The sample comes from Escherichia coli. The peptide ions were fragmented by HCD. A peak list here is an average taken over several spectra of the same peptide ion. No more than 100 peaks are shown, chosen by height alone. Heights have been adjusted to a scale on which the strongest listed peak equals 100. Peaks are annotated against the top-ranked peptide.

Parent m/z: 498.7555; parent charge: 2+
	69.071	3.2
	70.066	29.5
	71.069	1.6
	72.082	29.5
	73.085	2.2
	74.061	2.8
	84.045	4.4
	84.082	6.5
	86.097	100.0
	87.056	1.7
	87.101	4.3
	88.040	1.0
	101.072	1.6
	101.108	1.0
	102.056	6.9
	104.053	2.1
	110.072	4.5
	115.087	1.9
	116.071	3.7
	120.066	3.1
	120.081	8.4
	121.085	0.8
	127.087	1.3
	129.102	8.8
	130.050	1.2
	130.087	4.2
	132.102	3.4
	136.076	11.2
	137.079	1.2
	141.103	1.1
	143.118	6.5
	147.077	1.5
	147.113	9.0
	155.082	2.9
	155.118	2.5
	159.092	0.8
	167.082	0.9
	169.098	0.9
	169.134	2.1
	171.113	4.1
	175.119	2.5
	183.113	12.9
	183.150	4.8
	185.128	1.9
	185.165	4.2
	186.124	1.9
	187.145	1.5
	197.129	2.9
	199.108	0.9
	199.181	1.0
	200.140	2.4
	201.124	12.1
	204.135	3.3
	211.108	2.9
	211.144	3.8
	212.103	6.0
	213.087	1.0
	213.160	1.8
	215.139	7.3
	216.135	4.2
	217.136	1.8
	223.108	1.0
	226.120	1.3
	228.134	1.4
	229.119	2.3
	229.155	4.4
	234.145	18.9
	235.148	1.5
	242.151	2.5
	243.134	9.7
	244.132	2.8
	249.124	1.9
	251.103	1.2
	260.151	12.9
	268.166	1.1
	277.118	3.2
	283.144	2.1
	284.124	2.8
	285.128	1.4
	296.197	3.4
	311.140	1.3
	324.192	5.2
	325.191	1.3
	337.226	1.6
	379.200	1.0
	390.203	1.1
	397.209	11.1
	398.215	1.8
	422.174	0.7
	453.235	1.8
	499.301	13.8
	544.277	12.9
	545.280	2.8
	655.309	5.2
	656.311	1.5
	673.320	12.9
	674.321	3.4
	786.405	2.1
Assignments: 72.082 Imm-V, 73.085 Imm-V isotope, 84.045 a1, 84.082 Imm-K-NH3, 86.097 Imm-L/I, 87.101 Imm-L/I isotope, 101.108 Imm-K, 102.056 Imm-E, 120.081 Imm-F, 121.085 Imm-F isotope, 129.102 y1-H2O, 130.087 y1-NH3, 136.076 Imm-Y, 137.079 Imm-Y isotope, 147.113 y1, 183.113 a2, 185.165 internal VI-CO, 211.108 b2, 213.160 internal VI, 215.139 internal IE-CO, 216.135 y2-H2O, 223.108 internal YS-CO, 234.145 y2, 235.148 y2 isotope, 243.134 internal IE, 249.124 internal EF-CO, 251.103 internal YS, 277.118 internal EF, 283.144 internal FY-CO, 296.197 a3, 311.140 internal FY, 324.192 b3, 325.191 b3 isotope, 379.200 y3-H2O, 390.203 internal IEF, 397.209 y3, 398.215 y3 isotope, 453.235 b4, 544.277 y4, 545.280 y4 isotope, 655.309 y5-H2O, 656.311 y5-H2O isotope, 673.320 y5, 674.321 y5 isotope, 786.405 y6
Peptide call: E(-18.01)VIEFYSK (0.99)
Molecular formula: C48H69N9O14
Theoretical neutral mass: 995.4964 Da
Share of listed intensity explained: 65%
Protein: Trigger factor (tig, P0A850)
Location: 383-390
Protein's organism: Escherichia coli
Residues whose order the peaks leave open: E1-V2